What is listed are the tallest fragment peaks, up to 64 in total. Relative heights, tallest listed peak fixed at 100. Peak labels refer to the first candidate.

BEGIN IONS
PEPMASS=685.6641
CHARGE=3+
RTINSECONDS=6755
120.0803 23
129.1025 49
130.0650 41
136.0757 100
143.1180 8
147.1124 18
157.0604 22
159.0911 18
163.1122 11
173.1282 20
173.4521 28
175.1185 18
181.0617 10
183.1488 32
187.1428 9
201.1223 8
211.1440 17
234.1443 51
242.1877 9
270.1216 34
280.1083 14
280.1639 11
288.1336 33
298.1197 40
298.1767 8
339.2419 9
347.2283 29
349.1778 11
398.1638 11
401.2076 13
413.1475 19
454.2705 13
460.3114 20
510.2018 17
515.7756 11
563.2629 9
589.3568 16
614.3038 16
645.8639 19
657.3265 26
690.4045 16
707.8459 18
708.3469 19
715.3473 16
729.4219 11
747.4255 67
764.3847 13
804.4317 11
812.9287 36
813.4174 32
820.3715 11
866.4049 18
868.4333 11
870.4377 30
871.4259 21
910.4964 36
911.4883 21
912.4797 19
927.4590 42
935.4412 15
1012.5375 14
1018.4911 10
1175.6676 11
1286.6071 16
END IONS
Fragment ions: y1 147.1124, y2 234.1443, y3 347.2283, y4 460.3114, y5 589.3568, y6 690.4045, y7 747.4255, y8 910.4964, y11 1286.6071, y12++ 707.8459, y13++ 764.3847, y14++ 812.9287, y15++ 870.4377, y1-H2O 129.1025, y7-H2O 729.4219, b2-H2O 298.1197, b3-H2O 413.1475, b4-H2O 510.2018, b7-H2O 866.4049, a2 288.1336, IS-CO internal 173.1282, PL-CO internal 183.1488, IS internal 201.1223, PL internal 211.1440, LK internal 242.1877, PLK internal 339.2419, PLKDC(cam)T internal 715.3473, immonium Y 136.0757, immonium W 159.0911, y12++ isotope 708.3469
Matches:
1) EWDPLKDC(cam)TYGTEIISK (confidence 0.99)
Mods: carbamidomethylation on C8
Error: +1.9 ppm
Bonds covered: 13 of 16
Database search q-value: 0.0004
Protein: Tuftelin-interacting protein 11 (TFIP11, Q9UBB9)
Precursor neutral mass: 2053.970 Da
Residues whose order the peaks leave open: E1-W2, D7-T9

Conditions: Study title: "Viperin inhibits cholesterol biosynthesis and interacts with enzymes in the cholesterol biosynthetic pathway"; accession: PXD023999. organism=Homo sapiens. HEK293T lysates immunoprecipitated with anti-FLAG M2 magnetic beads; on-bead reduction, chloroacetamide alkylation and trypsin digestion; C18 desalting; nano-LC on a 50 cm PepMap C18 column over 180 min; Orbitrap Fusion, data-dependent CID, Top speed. Sample details: strain: HEK293T; material: cells; genotype: 3x-FLAG-viperin overexpression; treatment: anti-FLAG pull-down; extract: anti-FLAG immunoprecipitation. The enzyme used for digestion was trypsin. Precursors were fragmented using HCD; instrument: Orbitrap Fusion.